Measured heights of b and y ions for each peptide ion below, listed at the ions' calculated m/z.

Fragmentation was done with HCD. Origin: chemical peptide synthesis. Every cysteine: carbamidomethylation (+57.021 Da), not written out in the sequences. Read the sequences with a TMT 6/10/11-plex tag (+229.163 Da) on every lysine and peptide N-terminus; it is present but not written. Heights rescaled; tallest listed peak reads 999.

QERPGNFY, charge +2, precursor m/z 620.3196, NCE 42
- 182.081 <441> y_1
- 329.150 <232> y_2
- 358.229 <999> b_1
- 399.227 <93> b_5++
- 456.248 <256> b_6++
- 487.271 <999> b_2
- 529.783 <70> b_7++
- 597.267 <720> y_5
- 643.372 <139> b_3
- 753.368 <534> y_6
- 797.447 <139> b_5
- 882.410 <302> y_7
- 911.490 <116> b_6

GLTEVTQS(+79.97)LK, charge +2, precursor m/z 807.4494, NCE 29
- 287.192 <240> b_1
- 376.276 <999> y_1
- 400.276 <380> b_2
- 489.360 <809> y_2
- 501.323 <260> b_3
- 630.366 <649> b_4
- 729.434 <440> b_5
- 830.482 <240> b_6
- 958.541 <190> b_7

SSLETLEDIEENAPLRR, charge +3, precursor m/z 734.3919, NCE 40
- 175.119 <769> y_1
- 271.182 <150> y_4++
- 306.701 <120> y_5++
- 317.202 <170> b_1
- 331.220 <20> y_2
- 363.722 <190> y_6++
- 404.234 <340> b_2
- 428.243 <190> y_7++
- 492.765 <70> y_8++
- 517.318 <440> b_3
- 541.357 <140> y_4
- 549.307 <470> y_9++
- 606.820 <60> y_10++
- 612.394 <40> y_5
- 646.361 <999> b_4
- 726.437 <80> y_6
- 727.884 <20> y_12++
- 747.409 <949> b_5
- 778.407 <90> y_13++
- 842.929 <20> y_14++
- 855.480 <100> y_7
- 860.493 <260> b_6
- 942.987 <40> y_16++
- 984.522 <60> y_8
- 989.535 <170> b_7
- 1014.028 <90> b_16++
- 1097.606 <60> y_9
- 1104.562 <759> b_8
- 1212.633 <40> y_10
- 1217.646 <50> b_9
- 1341.676 <30> y_11
- 1346.689 <50> b_10
- 1475.731 <20> b_11
- 1589.774 <20> b_12

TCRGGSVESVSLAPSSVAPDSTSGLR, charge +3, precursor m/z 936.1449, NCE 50
- 175.119 <769> y_1
- 288.203 <70> y_2
- 324.178 <90> b_3++
- 331.218 <210> b_1
- 345.224 <90> y_3
- 352.689 <20> b_4++
- 381.200 <50> b_5++
- 416.712 <20> y_8++
- 424.716 <190> b_6++
- 432.257 <170> y_4
- 474.250 <140> b_7++
- 491.249 <160> b_2
- 533.304 <120> y_5
- 538.771 <939> b_8++
- 582.287 <759> b_9++
- 620.336 <999> y_6
- 631.822 <120> b_10++
- 647.350 <110> b_3
- 675.338 <160> b_11++
- 735.363 <110> y_7
- 761.393 <60> b_5
- 832.416 <440> y_8
- 848.425 <100> b_6
- 859.441 <20> b_15++
- 903.453 <210> y_9
- 947.493 <80> b_7
- 1002.521 <50> y_10
- 1076.536 <360> b_8
- 1089.553 <70> y_11
- 1163.568 <200> b_9
- 1176.585 <100> y_12
- 1262.636 <40> b_10
- 1273.638 <110> y_13
- 1349.668 <50> b_11

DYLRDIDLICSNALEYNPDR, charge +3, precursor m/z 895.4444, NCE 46
- 175.119 <799> y_1
- 290.146 <20> y_2
- 345.197 <430> b_1
- 387.199 <240> y_3
- 389.226 <90> b_4++
- 446.740 <410> b_5++
- 501.242 <80> y_4
- 503.282 <40> b_6++
- 508.260 <350> b_2
- 560.795 <999> b_7++
- 617.337 <190> b_8++
- 621.345 <240> b_3
- 664.305 <170> y_5
- 673.880 <100> b_9++
- 753.895 <60> b_10++
- 793.348 <70> y_6
- 797.411 <30> b_11++
- 854.432 <100> b_12++
- 892.473 <60> b_5
- 906.432 <50> y_7
- 977.469 <30> y_8
- 1091.512 <20> y_9
- 1120.584 <140> b_7
- 1178.544 <30> y_10
- 1233.668 <20> b_8
- 1338.574 <30> y_11

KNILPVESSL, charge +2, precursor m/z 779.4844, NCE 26
- 132.102 <20> y_1
- 219.134 <90> y_2
- 435.209 <30> y_4
- 512.850 <160> b_5++
- 562.384 <579> b_6++
- 587.428 <40> b_1
- 626.905 <999> b_7++
- 631.330 <400> y_6
- 670.421 <629> b_8++
- 701.471 <60> b_2
- 713.937 <549> b_9++
- 744.414 <70> y_7
- 814.555 <190> b_3
- 927.639 <599> b_4
- 1123.760 <60> b_6
- 1252.803 <60> b_7

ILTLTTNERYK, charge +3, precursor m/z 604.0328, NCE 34
- 343.254 <460> b_1
- 348.224 <330> y_3++
- 376.276 <420> y_1
- 412.745 <60> y_4++
- 456.338 <240> b_2
- 469.766 <20> y_5++
- 520.290 <70> y_6++
- 539.339 <519> y_2
- 557.386 <310> b_3
- 570.814 <100> y_7++
- 627.356 <130> y_8++
- 636.380 <230> b_9++
- 670.470 <280> b_4
- 677.880 <390> y_9++
- 717.911 <70> b_10++
- 734.422 <999> y_10++
- 771.518 <180> b_5
- 872.565 <40> b_6
- 1039.573 <40> y_6
- 1115.651 <70> b_8
- 1140.621 <40> y_7
- 1253.705 <30> y_8
- 1354.753 <40> y_9

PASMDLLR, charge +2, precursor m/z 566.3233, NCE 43
- 175.119 <999> y_1
- 288.203 <80> y_2
- 398.260 <120> b_2
- 401.287 <629> y_3
- 485.292 <170> b_3
- 516.314 <30> y_4
- 616.333 <70> b_4
- 647.354 <20> y_5
- 731.360 <639> b_5
- 734.387 <30> y_6
- 805.424 <40> y_7
- 844.444 <80> b_6

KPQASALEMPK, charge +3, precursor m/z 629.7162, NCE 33
- 237.168 <100> y_2++
- 294.218 <150> b_1++
- 302.688 <20> y_3++
- 376.276 <140> y_1
- 406.773 <90> b_3++
- 442.292 <150> b_4++
- 473.328 <989> y_2
- 485.808 <280> b_5++
- 521.326 <490> b_6++
- 577.869 <430> b_7++
- 587.428 <200> b_1
- 604.369 <270> y_3
- 642.390 <999> b_8++
- 650.860 <60> y_10++
- 707.910 <250> b_9++
- 733.412 <220> y_4
- 812.539 <10> b_3
- 846.496 <100> y_5
- 883.577 <20> b_4
- 917.533 <50> y_6
- 970.609 <10> b_5
- 1004.565 <50> y_7
- 1041.646 <30> b_6
- 1075.602 <30> y_8
- 1154.730 <10> b_7
- 1283.772 <40> b_8
- 1300.713 <50> y_10
- 1414.813 <20> b_9

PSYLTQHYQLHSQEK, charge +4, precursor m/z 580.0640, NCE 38
- 376.276 <749> y_1
- 414.255 <340> b_2
- 421.229 <40> y_8+++
- 429.238 <270> y_5++
- 466.916 <80> y_9+++
- 485.780 <80> y_6++
- 505.318 <649> y_2
- 528.787 <350> b_7++
- 543.284 <40> y_11+++
- 549.809 <90> y_7++
- 562.293 <50> b_12+++
- 577.318 <999> b_3
- 610.319 <220> b_8++
- 631.341 <310> y_8++
- 633.377 <390> y_3
- 674.348 <529> b_9++
- 690.402 <559> b_4
- 699.870 <270> y_9++
- 720.409 <729> y_4
- 730.890 <180> b_10++
- 763.899 <60> y_10++
- 791.450 <250> b_5
- 814.423 <70> y_11++
- 857.468 <280> y_5
- 919.509 <320> b_6
- 970.552 <130> y_6
- 1098.610 <50> y_7

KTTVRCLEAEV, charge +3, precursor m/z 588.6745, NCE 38
- 118.086 <514> y_1
- 247.129 <57> y_2
- 294.218 <243> b_1++
- 318.166 <14> y_3
- 344.742 <100> b_2++
- 395.265 <171> b_3++
- 444.800 <143> b_4++
- 522.850 <200> b_5++
- 587.428 <86> b_1
- 602.865 <86> b_6++
- 659.407 <428> b_7++
- 723.929 <999> b_8++
- 759.447 <371> b_9++
- 823.969 <357> b_10++
- 975.493 <29> y_8
- 1076.541 <43> y_9
- 1177.588 <71> y_10

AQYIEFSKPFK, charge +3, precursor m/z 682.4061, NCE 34
- 301.207 <250> b_1
- 310.702 <30> y_3++
- 376.276 <240> y_1
- 429.266 <250> b_2
- 489.331 <150> y_4++
- 523.344 <50> y_2
- 532.847 <160> y_5++
- 592.329 <200> b_3
- 606.381 <460> y_6++
- 620.397 <999> y_3
- 670.903 <230> y_7++
- 705.413 <180> b_4
- 713.411 <849> b_8++
- 727.445 <170> y_8++
- 808.976 <200> y_9++
- 834.456 <270> b_5
- 835.471 <130> b_10++
- 873.006 <230> y_10++
- 977.655 <30> y_4
- 981.524 <50> b_6
- 1064.687 <40> y_5
- 1068.556 <50> b_7
- 1211.755 <40> y_6
- 1340.798 <30> y_7

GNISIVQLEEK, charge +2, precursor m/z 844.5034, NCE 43
- 287.192 <230> b_1
- 376.276 <539> y_1
- 401.235 <699> b_2
- 505.318 <290> y_2
- 514.319 <330> b_3
- 601.351 <999> b_4
- 634.361 <210> y_3
- 714.435 <500> b_5
- 747.445 <170> y_4
- 813.503 <270> b_6
- 875.504 <160> y_5
- 941.562 <240> b_7
- 974.572 <170> y_6
- 1054.646 <40> b_8
- 1174.688 <60> y_8
- 1183.688 <40> b_9